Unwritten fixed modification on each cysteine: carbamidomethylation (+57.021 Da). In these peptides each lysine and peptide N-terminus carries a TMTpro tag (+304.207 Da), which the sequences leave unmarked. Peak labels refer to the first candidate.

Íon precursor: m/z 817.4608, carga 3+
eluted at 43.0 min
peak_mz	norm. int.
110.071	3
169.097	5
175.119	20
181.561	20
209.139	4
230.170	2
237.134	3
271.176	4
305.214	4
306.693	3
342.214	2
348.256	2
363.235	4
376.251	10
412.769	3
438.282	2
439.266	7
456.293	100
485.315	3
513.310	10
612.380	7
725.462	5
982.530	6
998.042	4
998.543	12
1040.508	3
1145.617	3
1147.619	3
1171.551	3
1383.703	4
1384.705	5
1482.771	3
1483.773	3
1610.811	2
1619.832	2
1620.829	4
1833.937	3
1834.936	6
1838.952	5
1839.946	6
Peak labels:
- Imm-H, 110.071
- PA internal, 169.097
- y(1), 175.119
- HV-28 internal, 209.139
- HV internal, 237.134
- y(2)-17, 271.176
- tag ion, 305.214
- b(3)^2, 306.693
- y(3)-17, 342.214
- a(1), 348.256
- b(4)^2, 363.235
- b(1), 376.251
- b(5)^2, 412.769
- y(4)-18, 438.282
- y(4)-17, 439.266
- y(4), 456.293
- a(2), 485.315
- b(2), 513.310
- b(3), 612.380
- b(4), 725.462
- y(9), 982.530
- b(16)^2, 998.042
Candidates, best first:
1. AHVIVMAATNRPNSIDPALR [90%]
Modified residues: only the fixed ones
Monoisotopic mass: 2449.3548 Da
Share of listed intensity explained: 70%
Backbone bonds with an ion: 8 of 19
Protein: Transitional endoplasmic reticulum ATPase (VCP, P55072)
Residues: 339-358
Species: Homo sapiens
Measured neutral mass: 2449.361 Da

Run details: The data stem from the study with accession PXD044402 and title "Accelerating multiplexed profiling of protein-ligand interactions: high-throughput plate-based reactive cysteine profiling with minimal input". Species of origin: Homo sapiens. The sample: strain: HEK293T; material: cell lysate; extract: DBIA-labelled cysteine peptides, streptavidin enrichment. enzyme=trypsin. Acquired on Orbitrap Eclipse with HCD.